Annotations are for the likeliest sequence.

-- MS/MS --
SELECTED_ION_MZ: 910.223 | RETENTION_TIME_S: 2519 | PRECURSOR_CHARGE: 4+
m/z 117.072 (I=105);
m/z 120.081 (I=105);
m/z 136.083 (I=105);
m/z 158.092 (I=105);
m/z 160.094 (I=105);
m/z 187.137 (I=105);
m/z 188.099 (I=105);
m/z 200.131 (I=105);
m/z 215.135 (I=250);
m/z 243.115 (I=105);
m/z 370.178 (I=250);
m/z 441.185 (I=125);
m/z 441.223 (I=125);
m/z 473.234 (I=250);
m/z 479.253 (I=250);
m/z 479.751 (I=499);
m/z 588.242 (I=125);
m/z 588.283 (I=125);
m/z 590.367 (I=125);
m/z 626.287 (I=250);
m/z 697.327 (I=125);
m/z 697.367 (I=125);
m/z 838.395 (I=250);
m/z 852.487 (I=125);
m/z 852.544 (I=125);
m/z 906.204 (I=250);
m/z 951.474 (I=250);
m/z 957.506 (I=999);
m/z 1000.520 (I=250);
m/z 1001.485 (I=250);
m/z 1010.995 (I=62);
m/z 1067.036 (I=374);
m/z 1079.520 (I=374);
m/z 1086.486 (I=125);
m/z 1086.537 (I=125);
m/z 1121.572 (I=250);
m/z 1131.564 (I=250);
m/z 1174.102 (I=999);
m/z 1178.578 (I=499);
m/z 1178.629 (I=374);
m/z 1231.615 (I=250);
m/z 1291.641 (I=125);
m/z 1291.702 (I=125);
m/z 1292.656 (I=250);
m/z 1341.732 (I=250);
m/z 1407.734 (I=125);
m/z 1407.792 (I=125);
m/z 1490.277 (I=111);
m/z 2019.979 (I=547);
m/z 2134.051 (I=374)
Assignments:
y8: 957.51
y20++: 1174.10
y17: 2019.98
b10: 1178.58
y18++: 1067.04
b9: 1079.52
y8++: 479.25
b7: 838.40
b8: 951.47
y17-H2O++: 1001.49
b29+++: 1121.57
b5: 588.24
b11: 1291.70
imm(F): 120.08
Leading candidate: DVMQNHILQVLTLLTMERPVSFDPEAIRDEK
Estimated probability: 0.90
Competing matches: none in contention
Elemental formula: C159H261N43O50S2; Monoisotopic mass: 3636.8644 Da; Share of listed intensity explained: 46%; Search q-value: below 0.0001; Precursor neutral mass: 3636.863 Da; Residues the ladder does not order: D1-N5, H6-I7, T12-L13, T15-D23, P24-D29, E30-K31

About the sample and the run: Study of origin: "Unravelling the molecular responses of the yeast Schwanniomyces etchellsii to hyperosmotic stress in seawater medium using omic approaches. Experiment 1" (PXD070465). The sample: organism: Schwanniomyces etchellsii; strain: CECT 11406; material: yeast cells. The peptides result from digestion with trypsin. The instrument was TripleTOF 6600+.